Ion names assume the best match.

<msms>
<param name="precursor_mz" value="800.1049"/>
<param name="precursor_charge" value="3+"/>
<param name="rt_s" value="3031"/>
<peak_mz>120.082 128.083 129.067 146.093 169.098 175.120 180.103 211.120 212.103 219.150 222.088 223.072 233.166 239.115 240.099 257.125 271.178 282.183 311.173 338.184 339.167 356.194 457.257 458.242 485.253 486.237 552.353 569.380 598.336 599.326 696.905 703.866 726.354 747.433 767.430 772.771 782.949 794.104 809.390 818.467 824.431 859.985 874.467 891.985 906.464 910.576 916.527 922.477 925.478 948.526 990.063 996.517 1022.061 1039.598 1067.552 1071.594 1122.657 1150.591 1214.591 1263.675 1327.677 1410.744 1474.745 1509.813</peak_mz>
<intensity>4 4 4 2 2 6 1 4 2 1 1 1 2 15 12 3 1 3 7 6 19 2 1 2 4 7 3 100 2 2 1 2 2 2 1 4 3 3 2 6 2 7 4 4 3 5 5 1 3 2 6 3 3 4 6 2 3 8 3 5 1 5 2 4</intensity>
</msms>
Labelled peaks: y1 (175.120); y5 (569.380); y8 (910.576); y10 (1122.657); y12++ (696.905); y13++ (747.433); y14++ (782.949); y15++ (818.467); y16++ (891.985); y17++ (948.526); y18++ (1022.061); y19++ (1071.594); b2 (257.125); b3 (356.194); y2-NH3 (271.178); y5-NH3 (552.353); y16-CH4SO++ (859.985); y17-CH4SO++ (916.527); y18-CH4SO++ (990.063); y19-CH4SO++ (1039.598); b2-H2O (239.115); b2-NH3 (240.099); b3-H2O (338.184); b3-NH3 (339.167); b4-H2O (485.253); b4-NH3 (486.237); b5-H2O (598.336); b5-NH3 (599.326); b16-H2O++ (906.464); p-H2O+++ (794.104); PA internal (169.098); PAI internal (282.183); Imm-F (120.082)
Candidates:
#1 QQVFIM[Oxidation]AATNRPDIIDPAILR (99%)
Mods: oxidation on M6
Theoretical neutral mass: 2397.2839 Da
Error: +3.8 ppm
Bonds covered: 12 of 20
Protein: Nuclear valosin-containing protein-like (NVL, O15381)
Protein's organism: Homo sapiens
Neutral mass: 2397.293 Da

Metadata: The sample was taken from Homo sapiens. Digest: trypsin. The method of fragmentation was HCD.